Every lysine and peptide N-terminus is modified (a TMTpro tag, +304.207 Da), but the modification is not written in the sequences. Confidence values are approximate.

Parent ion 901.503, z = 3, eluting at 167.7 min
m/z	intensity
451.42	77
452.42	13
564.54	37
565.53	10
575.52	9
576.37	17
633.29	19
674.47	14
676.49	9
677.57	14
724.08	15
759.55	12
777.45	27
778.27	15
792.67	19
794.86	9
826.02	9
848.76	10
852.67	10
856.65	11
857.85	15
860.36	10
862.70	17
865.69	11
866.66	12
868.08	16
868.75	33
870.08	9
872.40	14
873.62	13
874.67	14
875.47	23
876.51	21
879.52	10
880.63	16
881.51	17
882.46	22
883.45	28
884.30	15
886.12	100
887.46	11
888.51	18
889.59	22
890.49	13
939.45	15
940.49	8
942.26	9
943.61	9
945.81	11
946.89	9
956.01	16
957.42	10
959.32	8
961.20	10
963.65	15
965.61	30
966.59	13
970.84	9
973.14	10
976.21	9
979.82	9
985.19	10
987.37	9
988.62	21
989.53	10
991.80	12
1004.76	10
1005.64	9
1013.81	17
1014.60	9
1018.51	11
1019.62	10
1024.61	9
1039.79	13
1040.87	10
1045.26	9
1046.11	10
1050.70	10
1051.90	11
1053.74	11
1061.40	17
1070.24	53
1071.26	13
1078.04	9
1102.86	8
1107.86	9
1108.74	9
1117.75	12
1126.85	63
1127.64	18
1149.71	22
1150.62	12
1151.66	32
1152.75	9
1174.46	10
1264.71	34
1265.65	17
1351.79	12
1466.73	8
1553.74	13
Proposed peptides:
1. IM[+15.9949]ESLAWLSDSPLFDLIK: high, 99%
Modified residues: oxidation on M2 | Theoretical neutral mass: 2701.4898 Da | Cleavages seen: 11 of 17 | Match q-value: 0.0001 | Organism: Homo sapiens | Measured neutral mass: 2701.487 Da
Ion assignments: 451.42 [y1], 564.54 [y2], 677.57 [y3], 792.67 [y4], 1149.71 [y7], 965.61 [b6], 1151.66 [b7], 1264.71 [b8], 1466.73 [b10], 1553.74 [b11], 777.45 [b11++], 826.02 [b12++], 882.46 [b13++], 956.01 [b14++], 1013.81 [b15++], 1126.85 [b17++], 1351.79 [b9 or y9], 452.42 [y1 M+1], 966.59 [b6 M+1], 1150.62 [y7 M+1], 1152.75 [b7 M+1], 1265.65 [b8 M+1]

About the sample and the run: The specimen is from Homo sapiens. HEK293T cells were subjected to Torin1 treatment or withdrawal of single amino acids, and newly synthesized proteins were labelled with azidohomoalanine, enriched on streptavidin and quantified by TMTpro 16plex. The sample: strain: HEK293T; material: cultured cells; extract: AHA-labelled newly synthesized proteins, streptavidin enrichment. The peptides result from digestion with trypsin. Fragment spectra were generated by CID and measured on Orbitrap Fusion Lumos. Low-resolution MS/MS; allow 0.5 m/z on fragment masses.